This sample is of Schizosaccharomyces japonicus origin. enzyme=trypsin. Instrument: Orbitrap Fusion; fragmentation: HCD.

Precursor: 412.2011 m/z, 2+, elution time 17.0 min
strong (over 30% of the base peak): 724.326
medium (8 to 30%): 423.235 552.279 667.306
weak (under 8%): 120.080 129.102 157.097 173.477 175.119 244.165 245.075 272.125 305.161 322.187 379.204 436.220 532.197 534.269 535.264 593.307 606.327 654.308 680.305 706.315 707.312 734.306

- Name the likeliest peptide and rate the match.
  {"VGDETFR": "firm"}

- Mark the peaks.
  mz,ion
120.080,immonium F
129.102,a2
157.097,b2
175.119,y1
245.075,internal-DE
272.125,b3
305.161,y2-NH3
322.187,y2
423.235,y3
534.269,y4-H2O
552.279,y4
667.306,y5
706.315,y6-H2O
724.326,y6

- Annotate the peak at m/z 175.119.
  The signal at m/z 175.119 is annotated y1: the last residue (R), charge 1+.

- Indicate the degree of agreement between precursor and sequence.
  Calc. m/z 412.2009, error +0.6 ppm.

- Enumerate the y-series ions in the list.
  y1, y2, y3, y4, y5 and y6.

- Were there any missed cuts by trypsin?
  The peptide contains none.